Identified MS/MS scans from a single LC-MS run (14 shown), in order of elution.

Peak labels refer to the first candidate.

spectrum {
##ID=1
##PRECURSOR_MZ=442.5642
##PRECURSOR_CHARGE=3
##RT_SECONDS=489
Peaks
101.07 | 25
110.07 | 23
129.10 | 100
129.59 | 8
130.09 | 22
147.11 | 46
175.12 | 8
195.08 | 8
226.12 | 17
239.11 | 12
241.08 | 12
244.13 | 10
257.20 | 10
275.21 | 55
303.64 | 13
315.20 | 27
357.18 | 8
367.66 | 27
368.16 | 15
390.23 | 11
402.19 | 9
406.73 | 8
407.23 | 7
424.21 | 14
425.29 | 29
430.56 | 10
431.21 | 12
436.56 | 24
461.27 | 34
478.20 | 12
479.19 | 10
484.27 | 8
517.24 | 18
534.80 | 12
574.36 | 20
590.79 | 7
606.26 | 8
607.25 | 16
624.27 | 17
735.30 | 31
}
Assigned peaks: y_1 = 147.11, y_2 = 275.21, y_3 = 390.23, y_4 = 461.27, y_5 = 574.36, y_8++ = 484.27, y_9++ = 534.80, b_5 = 624.27, y_1-H2O = 129.10, y_1-NH3 = 130.09, y_2-H2O = 257.20, y_2-NH3++ = 129.59, y_7-H2O++ = 406.73, y_7-NH3++ = 407.23, y_10-NH3++ = 590.79, b_2-NH3 = 241.08, b_4-H2O = 478.20, b_4-NH3 = 479.19, b_5-H2O = 606.26, b_5-NH3 = 607.25, b_5-H2O++ = 303.64, b_6-NH3 = 735.30, b_6-H2O++ = 367.66, b_6-NH3++ = 368.16, b_7-H2O++ = 424.21, b_9-H2O++ = 517.24, a_1 = 101.07, prec-H2O+++ = 436.56, internal-TH = 239.11, internal-DK = 244.13, imm. H = 110.07
Proposed sequence: QETHQQLADKK [99%]
Formula: C55H92N18O20
Monoisotopic mass: 1324.6735 Da
Mass error: -2.1 ppm

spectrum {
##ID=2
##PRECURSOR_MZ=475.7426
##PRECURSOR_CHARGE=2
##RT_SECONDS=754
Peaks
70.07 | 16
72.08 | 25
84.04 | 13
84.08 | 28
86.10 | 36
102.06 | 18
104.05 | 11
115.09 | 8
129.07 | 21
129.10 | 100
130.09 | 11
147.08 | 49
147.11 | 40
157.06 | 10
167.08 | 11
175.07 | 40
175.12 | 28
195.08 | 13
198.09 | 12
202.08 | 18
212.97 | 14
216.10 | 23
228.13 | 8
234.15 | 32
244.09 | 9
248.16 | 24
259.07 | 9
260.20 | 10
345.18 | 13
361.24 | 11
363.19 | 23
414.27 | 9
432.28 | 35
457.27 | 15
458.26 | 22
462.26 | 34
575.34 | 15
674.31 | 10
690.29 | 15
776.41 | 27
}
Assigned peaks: y_1 = 147.11, y_2 = 234.15, y_3 = 363.19, y_4 = 462.26, y_5 = 575.34, y_7 = 776.41, b_2 = 175.07, y_1-H2O = 129.10, y_1-NH3 = 130.09, y_3-H2O = 345.18, b_2-H2O = 157.06, b_3-H2O = 244.09, a_2 = 147.08, internal-SN = 202.08, internal-NI = 228.13, imm. V = 72.08, imm. E-H2O = 84.04, imm. K-NH3 = 84.08, imm. L/I = 86.10, imm. E = 102.06
Proposed sequence: SSSNIVESK [99%]
Formula: C38H67N11O17
Monoisotopic mass: 949.4716 Da
Mass error: -1.0 ppm

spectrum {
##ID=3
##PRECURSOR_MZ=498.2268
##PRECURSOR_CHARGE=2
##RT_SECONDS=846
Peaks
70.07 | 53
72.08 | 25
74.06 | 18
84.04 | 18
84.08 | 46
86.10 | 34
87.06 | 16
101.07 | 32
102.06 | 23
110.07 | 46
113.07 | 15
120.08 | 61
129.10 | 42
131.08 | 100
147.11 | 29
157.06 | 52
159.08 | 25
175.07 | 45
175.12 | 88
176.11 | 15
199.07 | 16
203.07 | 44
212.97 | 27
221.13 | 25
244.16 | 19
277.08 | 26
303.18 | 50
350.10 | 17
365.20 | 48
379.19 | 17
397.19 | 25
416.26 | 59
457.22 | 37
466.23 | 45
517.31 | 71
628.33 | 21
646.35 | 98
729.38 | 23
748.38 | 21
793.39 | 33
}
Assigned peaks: y_1 = 175.12, y_2 = 303.18, y_3 = 416.26, y_4 = 517.31, y_5 = 646.35, y_6 = 793.39, y_6++ = 397.19, b_2 = 203.07, b_3 = 350.10, y_5-H2O = 628.33, y_6-CH4SO++ = 365.20, a_2 = 175.07, prec-CH4SO++ = 466.23, imm. T = 74.06, imm. E-H2O = 84.04, imm. L/I = 86.10, imm. Q = 101.07, imm. E = 102.06
Proposed sequence: SDM(ox)ETLQR [99%]
Formula: C38H66N12O17S
Monoisotopic mass: 994.4390 Da
Mass error: +0.1 ppm

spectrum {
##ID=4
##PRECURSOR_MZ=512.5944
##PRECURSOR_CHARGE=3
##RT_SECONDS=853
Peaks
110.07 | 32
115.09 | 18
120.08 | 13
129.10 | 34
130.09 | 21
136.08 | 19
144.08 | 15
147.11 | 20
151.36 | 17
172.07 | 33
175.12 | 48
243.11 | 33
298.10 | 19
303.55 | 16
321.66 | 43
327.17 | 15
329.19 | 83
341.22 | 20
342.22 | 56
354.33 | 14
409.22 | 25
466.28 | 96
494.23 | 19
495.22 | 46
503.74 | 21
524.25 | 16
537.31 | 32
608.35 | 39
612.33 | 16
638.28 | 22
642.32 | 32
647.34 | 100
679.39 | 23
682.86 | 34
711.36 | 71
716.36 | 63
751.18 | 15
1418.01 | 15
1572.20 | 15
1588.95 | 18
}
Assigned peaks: y_1 = 175.12, y_3 = 329.19, y_6 = 642.32, y_6++ = 321.66, y_13++ = 647.34, y_14++ = 682.86, y_15++ = 711.36, b_2 = 172.07, b_3 = 243.11, a_2 = 144.08
Proposed sequence: NGAAQRPGAAPTDGPR [90%]
Formula: C62H102N24O22
Monoisotopic mass: 1534.7601 Da
Mass error: +0.9 ppm

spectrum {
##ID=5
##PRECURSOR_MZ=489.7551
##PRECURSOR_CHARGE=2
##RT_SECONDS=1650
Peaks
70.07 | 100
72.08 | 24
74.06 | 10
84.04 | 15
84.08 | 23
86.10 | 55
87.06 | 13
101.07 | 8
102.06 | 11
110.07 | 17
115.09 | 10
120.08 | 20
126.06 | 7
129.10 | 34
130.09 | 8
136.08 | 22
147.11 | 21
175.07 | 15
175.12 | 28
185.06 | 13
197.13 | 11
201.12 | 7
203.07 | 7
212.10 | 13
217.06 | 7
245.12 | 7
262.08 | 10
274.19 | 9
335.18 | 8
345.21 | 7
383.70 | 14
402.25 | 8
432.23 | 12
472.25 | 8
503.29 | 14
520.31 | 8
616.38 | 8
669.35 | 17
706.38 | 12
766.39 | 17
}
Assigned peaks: y_1 = 175.12, y_3 = 402.25, y_4 = 503.29, y_5 = 616.38, b_2 = 262.08, imm. T = 74.06, imm. L/I = 86.10, imm. N = 87.06
Proposed sequence: M(ox)NTLTLNR [95%]
Formula: C39H71N13O14S
Monoisotopic mass: 977.4964 Da
Mass error: -0.8 ppm

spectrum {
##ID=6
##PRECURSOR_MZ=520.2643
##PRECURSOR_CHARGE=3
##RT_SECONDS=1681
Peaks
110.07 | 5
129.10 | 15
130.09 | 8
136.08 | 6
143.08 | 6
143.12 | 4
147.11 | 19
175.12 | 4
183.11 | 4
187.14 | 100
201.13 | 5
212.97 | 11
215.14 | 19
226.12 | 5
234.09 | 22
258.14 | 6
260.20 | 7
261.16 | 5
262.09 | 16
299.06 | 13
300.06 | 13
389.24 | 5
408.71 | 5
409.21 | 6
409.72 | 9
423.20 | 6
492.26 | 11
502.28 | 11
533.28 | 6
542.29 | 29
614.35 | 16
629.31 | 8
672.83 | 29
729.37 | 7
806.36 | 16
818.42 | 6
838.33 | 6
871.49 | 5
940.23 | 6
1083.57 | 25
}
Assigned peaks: y_1 = 147.11, y_3 = 389.24, y_5 = 614.35, y_7 = 871.49, y_9 = 1083.57, y_9++ = 542.29, y_10++ = 629.31, y_11++ = 672.83, y_12++ = 729.37, b_2 = 215.14, y_1-H2O = 129.10, y_1-NH3 = 130.09, y_2-H2O = 258.14, y_9-H2O++ = 533.28, a_2 = 187.14, internal-LS-H2O = 183.11, internal-LS = 201.13, internal-PQ = 226.12, internal-SC(pam)-CO = 234.09, internal-SC(pam) = 262.09
Proposed sequence: TLSC(pam)PDKEPQIEK [99%]
Formula: C66H111N17O24S
Monoisotopic mass: 1557.7709 Da
Mass error: +0.1 ppm

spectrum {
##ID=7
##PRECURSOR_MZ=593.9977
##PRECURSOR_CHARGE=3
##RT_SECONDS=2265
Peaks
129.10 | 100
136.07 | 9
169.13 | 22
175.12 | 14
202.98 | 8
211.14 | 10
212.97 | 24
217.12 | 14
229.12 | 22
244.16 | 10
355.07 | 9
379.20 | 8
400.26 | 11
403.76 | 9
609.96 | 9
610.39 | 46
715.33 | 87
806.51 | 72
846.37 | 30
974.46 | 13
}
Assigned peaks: y_2 = 244.16, y_4 = 400.26, y_6 = 610.39, y_8 = 806.51, y_8++ = 403.76, b_6 = 715.33, b_7 = 846.37, b_8 = 974.46, y_1-H2O = 129.10, internal-PI = 211.14
Proposed sequence: LRNESDMKPVPIVGPK [90%]
Formula: C78H134N22O23S
Monoisotopic mass: 1778.9713 Da
Mass error: -0.0 ppm

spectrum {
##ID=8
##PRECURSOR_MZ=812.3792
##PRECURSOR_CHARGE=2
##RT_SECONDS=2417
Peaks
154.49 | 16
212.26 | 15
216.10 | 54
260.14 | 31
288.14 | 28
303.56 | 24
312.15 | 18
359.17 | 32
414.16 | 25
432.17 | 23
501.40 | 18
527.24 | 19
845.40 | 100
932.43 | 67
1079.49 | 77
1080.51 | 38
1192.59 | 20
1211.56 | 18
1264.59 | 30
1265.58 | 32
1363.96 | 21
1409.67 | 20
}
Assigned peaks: y_8 = 845.40, y_9 = 932.43, y_10 = 1079.49, y_11 = 1192.59, b_2 = 216.10, b_4 = 432.17, b_4-H2O = 414.16, b_5-H2O = 527.24
Proposed sequence: SQDTIFSPGSEQAEK [90%]
Formula: C68H106N18O28
Monoisotopic mass: 1622.7424 Da
Mass error: +0.9 ppm

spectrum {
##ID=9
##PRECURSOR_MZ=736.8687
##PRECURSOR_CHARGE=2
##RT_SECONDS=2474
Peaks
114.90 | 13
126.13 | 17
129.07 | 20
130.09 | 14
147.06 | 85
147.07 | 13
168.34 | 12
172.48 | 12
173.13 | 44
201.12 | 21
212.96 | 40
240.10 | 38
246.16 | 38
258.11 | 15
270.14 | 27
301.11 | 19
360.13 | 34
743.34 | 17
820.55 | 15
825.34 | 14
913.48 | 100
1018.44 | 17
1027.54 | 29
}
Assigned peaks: y_8 = 913.48, y_9 = 1027.54, b_2 = 201.12, y_1-NH3 = 130.09, a_2 = 173.13, internal-C(pam)AN = 360.13
Proposed sequence: SIC(pam)ANPGQAWVQK [90%]
Formula: C64H101N19O19S
Monoisotopic mass: 1471.7242 Da
Mass error: -0.9 ppm

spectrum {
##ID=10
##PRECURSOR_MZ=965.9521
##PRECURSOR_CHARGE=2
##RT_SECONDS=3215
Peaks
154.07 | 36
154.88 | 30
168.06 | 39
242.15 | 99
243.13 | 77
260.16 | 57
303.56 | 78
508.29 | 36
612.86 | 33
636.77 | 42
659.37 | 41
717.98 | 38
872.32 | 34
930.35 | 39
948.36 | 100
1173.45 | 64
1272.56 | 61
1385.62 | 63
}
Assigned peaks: y_2 = 260.16, y_6 = 659.37, b_7 = 948.36, b_9 = 1173.45, b_10 = 1272.56, b_10++ = 636.77, b_11 = 1385.62, y_2-H2O = 242.15, y_2-NH3 = 243.13, b_7-H2O = 930.35
Proposed sequence: ETHC(pam)YENPQVLASQQL [90%]
Formula: C82H127N23O29S
Monoisotopic mass: 1929.8891 Da
Mass error: +0.3 ppm

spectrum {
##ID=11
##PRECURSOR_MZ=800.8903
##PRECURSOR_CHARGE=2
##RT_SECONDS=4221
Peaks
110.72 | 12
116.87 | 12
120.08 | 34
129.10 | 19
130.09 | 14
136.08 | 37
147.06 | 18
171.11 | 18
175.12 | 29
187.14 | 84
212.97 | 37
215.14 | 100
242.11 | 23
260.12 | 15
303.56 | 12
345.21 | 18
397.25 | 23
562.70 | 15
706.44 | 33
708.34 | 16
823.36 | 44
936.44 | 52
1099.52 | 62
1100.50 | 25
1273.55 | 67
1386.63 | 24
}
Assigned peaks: y_1 = 175.12, y_5 = 708.34, y_6 = 823.36, y_7 = 936.44, y_9 = 1273.55, y_10 = 1386.63, b_2 = 215.14, a_2 = 187.14, imm. F = 120.08, imm. Y = 136.08
Proposed sequence: TIIC(pam)YIDEQFER [99%]
Formula: C71H109N17O23S
Monoisotopic mass: 1599.7603 Da
Mass error: +3.6 ppm

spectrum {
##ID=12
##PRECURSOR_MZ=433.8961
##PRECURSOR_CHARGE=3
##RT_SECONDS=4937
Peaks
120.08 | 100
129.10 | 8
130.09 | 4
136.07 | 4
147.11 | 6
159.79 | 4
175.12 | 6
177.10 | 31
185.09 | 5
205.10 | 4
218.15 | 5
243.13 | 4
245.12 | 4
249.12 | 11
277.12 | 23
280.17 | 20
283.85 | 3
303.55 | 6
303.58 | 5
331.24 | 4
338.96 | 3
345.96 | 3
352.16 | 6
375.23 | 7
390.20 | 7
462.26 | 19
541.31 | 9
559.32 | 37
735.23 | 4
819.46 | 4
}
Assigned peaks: y_1 = 175.12, y_3 = 375.23, y_4 = 462.26, y_5 = 559.32, y_5++ = 280.17, y_7 = 819.46, b_2 = 205.10, b_3 = 352.16, y_2-NH3 = 245.12, y_5-H2O = 541.31, a_2 = 177.10, internal-PS = 185.09, internal-EL = 243.13, internal-FE-CO = 249.12, internal-FE = 277.12, internal-FEL = 390.20, imm. F = 120.08
Proposed sequence: GFFELFPSLSR [99%]
Formula: C63H90N14O16
Monoisotopic mass: 1298.6659 Da
Mass error: +0.4 ppm

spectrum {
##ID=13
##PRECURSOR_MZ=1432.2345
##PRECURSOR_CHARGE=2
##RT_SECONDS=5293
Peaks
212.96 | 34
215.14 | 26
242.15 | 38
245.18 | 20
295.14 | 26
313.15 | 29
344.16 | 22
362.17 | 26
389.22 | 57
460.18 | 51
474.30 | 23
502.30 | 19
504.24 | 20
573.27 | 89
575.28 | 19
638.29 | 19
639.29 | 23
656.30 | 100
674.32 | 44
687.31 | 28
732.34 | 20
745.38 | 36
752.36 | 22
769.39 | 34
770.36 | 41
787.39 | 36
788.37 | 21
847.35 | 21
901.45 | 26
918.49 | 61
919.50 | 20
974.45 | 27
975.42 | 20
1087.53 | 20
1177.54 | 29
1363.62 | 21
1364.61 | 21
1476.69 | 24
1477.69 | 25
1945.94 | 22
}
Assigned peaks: y_2 = 245.18, y_8 = 918.49, b_3 = 242.15, b_4 = 389.22, b_5 = 502.30, b_7 = 745.38, b_11 = 1177.54, b_12 = 1363.62, b_13 = 1476.69, b_17 = 1945.94, y_8-NH3 = 901.45, internal-PNT-H2O = 295.14, internal-PNT = 313.15, internal-TM(ox)I-H2O = 344.16, internal-TM(ox)I = 362.17, internal-PNTM(ox) = 460.18, internal-FIQD = 504.24, internal-PNTM(ox)I = 573.27, internal-PNTM(ox)IT = 674.32, b_12 M+1 = 1364.61, b_13 M+1 = 1477.69
Proposed sequence: GLAFIQDPDGYWIEILNPNTM(ox)ITII [90%]
Formula: C133H203N29O39S
Monoisotopic mass: 2862.4514 Da
Mass error: +1.1 ppm

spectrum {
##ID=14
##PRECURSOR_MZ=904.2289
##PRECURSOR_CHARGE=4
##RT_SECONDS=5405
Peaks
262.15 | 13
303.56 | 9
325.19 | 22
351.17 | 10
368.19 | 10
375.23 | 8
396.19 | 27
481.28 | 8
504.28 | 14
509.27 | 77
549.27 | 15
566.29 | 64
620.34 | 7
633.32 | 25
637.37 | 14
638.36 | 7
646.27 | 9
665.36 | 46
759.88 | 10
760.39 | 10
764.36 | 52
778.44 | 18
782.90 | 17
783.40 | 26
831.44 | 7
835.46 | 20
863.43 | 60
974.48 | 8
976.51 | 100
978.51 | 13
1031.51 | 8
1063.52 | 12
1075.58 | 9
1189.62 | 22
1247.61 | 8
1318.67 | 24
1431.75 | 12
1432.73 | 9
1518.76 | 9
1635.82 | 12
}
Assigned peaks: y_2 = 262.15, y_3 = 375.23, y_4 = 504.28, y_5 = 633.32, y_6 = 764.36, y_7 = 863.43, y_8 = 976.51, y_9 = 1075.58, y_10 = 1189.62, y_11 = 1318.67, y_12 = 1431.75, y_14 = 1635.82, b_4 = 396.19, b_5 = 509.27, b_6 = 566.29, b_7 = 665.36, b_8 = 778.44, b_9 = 835.46, b_6-NH3 = 549.27, a_4 = 368.19, a_5 = 481.28, a_7 = 637.37, internal-PVQ = 325.19
Proposed sequence: (pyro)-QLGNLGVLGITAPVQYGGSGLGFLENVLVMEEISR [99%]
Formula: C162H261N41O50S
Monoisotopic mass: 3612.8862 Da
Mass error: +0.1 ppm

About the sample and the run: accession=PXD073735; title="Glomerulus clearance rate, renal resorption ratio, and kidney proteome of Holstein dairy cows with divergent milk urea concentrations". Organism(s): Bos taurus. The study asks why Holstein dairy cows with high milk urea concentrations have lower renal clearance of urea, uric acid and creatinine. It compares renal clearance and the kidney cortex and medulla proteome of 9 high-milk-urea cows with 9 low-milk-urea cows kept on the same diet. The sample: strain: German Holstein; material: kidney cortex and medulla; medium: total mixed ration, 15% crude protein. Proteins were proteolysed with trypsin. Mass spectrometer used: Q Exactive HF.